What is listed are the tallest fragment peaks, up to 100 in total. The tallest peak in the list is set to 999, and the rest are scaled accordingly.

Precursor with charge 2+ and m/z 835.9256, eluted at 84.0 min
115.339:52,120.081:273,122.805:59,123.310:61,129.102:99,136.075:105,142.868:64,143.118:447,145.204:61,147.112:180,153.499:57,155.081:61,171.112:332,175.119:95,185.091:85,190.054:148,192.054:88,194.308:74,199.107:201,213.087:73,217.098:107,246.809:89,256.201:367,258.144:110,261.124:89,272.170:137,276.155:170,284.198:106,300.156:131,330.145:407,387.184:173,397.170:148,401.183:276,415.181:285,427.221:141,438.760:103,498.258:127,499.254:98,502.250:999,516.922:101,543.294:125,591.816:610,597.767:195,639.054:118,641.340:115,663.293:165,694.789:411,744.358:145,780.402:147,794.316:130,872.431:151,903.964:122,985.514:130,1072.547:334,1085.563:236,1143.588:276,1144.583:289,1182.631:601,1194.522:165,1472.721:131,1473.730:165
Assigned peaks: y1 (147.112) | y2 (276.155) | y4 (502.250) | y7 (872.431) | y8 (985.514) | y9 (1072.547) | y10 (1143.588) | b2 (199.107) | b4 (415.181) | y1-H2O (129.102) | y3-H2O (387.184) | b4-H2O (397.170) | a2 (171.112) | a3 (258.144) | y10 M+1 (1144.583)
Match: TPSELASIQELPEEK, 99%
Modifications: none; Calculated monoisotopic mass: 1669.8410 Da; Share of listed intensity explained: 34%; Backbone bonds with an ion: 9 of 14; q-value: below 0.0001; Protein's organism: Mus musculus; Order not shown by the fragments: T1-P2, S3-E4, Q9-L11, P12-E13

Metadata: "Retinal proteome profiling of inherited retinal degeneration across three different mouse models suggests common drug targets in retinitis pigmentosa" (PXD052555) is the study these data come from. Species sampled: Mus musculus. Sample conditions: material: retina; genotype: wild type; health: healthy; time: postnatal day 38; setting: dark rearing to postnatal day 28, then cyclic light rearing for 9 days; sex: female. Digestion was done with trypsin. Fragmentation by HCD; spectra measured on Q Exactive.